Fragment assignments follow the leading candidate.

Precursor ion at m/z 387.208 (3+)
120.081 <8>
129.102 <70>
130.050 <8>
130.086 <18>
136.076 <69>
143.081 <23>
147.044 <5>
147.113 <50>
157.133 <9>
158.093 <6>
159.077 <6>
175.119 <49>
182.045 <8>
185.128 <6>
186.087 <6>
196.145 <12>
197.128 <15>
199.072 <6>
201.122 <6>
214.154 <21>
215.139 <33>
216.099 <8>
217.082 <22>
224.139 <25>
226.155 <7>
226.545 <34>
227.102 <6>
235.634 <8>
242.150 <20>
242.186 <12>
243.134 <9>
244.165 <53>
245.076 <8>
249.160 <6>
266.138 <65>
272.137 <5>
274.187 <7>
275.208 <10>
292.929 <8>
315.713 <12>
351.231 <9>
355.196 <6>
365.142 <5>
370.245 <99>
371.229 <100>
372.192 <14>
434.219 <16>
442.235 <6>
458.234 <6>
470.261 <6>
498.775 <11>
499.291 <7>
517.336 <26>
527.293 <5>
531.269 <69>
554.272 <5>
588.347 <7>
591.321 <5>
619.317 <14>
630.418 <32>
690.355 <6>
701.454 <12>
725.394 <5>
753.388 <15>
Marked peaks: 129.102 (y1-H2O) | 130.086 (y1-NH3) | 136.076 (Y immonium) | 147.113 (y1) | 226.155 (y2-H2O) | 235.634 (y4 2+) | 244.165 (y2) | 249.160 (a2) | 355.196 (y3-H2O) | 442.235 (y8 2+) | 470.261 (y4) | 498.775 (y9 2+) | 591.321 (a5) | 619.317 (b5) | 690.355 (b6)
Assignment: YLRGEAPEPK (high, 99%)
Chemical formula: C52H82N14O16
Explained intensity: 27%
Backbone bonds with an ion: 6 of 9
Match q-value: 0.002
From protein: 4Fe-4S dicluster domain-containing protein (CBS1_07675, A0ABX5QT49)
Residues: 425-434
Protein's organism: Fervidobacterium changbaicum
Precursor neutral mass: 1158.602 Da
Specificity: one end was not made by the enzyme
Residues whose order the peaks leave open: R3-E5, P7-E8

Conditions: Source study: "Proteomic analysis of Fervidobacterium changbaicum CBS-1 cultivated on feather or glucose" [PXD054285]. Origin (species): Fervidobacterium changbaicum. Sample details: strain: CBS-1; genome: CP026721. Proteolysis was carried out with trypsin. What were the spectra measured on? Orbitrap Exploris 480.